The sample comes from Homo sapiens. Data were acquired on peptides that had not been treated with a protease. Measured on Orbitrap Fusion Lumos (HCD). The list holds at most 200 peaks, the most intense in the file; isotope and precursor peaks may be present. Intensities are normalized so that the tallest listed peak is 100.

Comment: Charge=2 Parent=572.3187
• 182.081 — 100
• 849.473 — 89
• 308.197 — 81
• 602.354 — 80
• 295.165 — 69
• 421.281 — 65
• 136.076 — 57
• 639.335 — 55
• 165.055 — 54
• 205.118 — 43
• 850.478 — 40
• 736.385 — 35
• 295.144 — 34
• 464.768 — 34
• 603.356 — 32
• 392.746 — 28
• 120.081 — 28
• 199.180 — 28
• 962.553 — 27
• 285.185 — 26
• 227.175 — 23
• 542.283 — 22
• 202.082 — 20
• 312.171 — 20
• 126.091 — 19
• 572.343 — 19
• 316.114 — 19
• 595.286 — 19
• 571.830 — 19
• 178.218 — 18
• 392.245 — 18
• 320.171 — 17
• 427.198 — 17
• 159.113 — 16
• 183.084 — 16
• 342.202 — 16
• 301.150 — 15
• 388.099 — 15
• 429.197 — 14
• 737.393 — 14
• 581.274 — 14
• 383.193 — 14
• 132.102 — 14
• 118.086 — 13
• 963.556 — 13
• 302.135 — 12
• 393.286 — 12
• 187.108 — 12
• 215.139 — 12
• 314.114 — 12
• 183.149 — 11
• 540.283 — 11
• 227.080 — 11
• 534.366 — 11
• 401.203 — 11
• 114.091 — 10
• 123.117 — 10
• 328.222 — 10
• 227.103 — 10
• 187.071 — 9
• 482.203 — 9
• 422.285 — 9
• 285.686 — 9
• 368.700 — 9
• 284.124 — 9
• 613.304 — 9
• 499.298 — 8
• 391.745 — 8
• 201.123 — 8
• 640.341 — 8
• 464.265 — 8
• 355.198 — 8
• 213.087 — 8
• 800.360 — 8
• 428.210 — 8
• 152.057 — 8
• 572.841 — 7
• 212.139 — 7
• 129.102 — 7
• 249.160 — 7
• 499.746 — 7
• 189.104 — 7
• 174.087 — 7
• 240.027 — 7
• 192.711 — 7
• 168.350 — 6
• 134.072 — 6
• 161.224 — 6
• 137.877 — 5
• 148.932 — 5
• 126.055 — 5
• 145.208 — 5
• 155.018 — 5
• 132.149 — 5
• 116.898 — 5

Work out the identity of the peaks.
y1 at 182.081, y2 at 295.165, y5 at 602.354, b2 at 227.175, b3 at 342.202, b5 at 542.283, b6 at 639.335, b7 at 736.385, b8 at 849.473, b9 at 962.553, a2 at 199.180, int PPI at 308.197, int DAE at 316.114, int PPIL at 421.281, int LDAE at 429.197, imm. Y at 136.076, y1 13C at 183.084, int PPIL 13C at 422.285, y5 13C at 603.356, b6 13C at 640.341, b7 13C at 737.393, b8 13C at 850.478, b9 13C at 963.556

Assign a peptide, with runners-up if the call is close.
LLDAEPPILY
Probability correct: 99%

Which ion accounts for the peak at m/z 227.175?
The peak at m/z 227.175 belongs to b2, i.e. the first 2 residues (LL), charge 1+.

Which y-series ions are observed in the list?
y1, y2 and y5.